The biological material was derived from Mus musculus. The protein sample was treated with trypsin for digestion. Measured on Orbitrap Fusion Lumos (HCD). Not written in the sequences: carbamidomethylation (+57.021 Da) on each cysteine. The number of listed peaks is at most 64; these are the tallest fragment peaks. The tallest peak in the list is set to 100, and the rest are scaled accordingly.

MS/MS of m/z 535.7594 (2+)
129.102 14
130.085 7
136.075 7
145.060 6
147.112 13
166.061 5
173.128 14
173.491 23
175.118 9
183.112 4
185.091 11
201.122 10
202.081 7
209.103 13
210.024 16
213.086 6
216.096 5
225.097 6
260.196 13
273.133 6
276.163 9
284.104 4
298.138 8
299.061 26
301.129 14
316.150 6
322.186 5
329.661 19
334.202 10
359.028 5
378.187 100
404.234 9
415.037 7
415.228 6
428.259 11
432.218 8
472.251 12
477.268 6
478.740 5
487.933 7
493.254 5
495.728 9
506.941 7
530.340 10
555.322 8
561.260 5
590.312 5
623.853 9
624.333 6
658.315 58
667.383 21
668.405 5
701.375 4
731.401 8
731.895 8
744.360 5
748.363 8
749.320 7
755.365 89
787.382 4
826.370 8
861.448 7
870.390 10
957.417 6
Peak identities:
- y7++, 378.187
- y7+, 755.365
- y6+, 658.315
- y6++, 329.661
- a2+, 173.128
- internal-DP-CO, 185.091
- y8+, 870.390
- b2+, 201.122
- y1+, 175.118
- y4+, 432.218
- b3-H2O+, 298.138
- b3+, 316.150
- internal-DP, 213.086
- y9+, 957.417
- y5+, 561.260
- b2-H2O+, 183.112
Matches: {"LSDPPEEAGR": "near certain, 99%"}
Modified residues: none; Calculated mass: 1069.5040 Da; Intensity explained: 46%; Protein: COX assembly mitochondrial protein 2 homolog (Cmc2, Q8K199); Residues: 70-79; Measured neutral mass: 1069.504 Da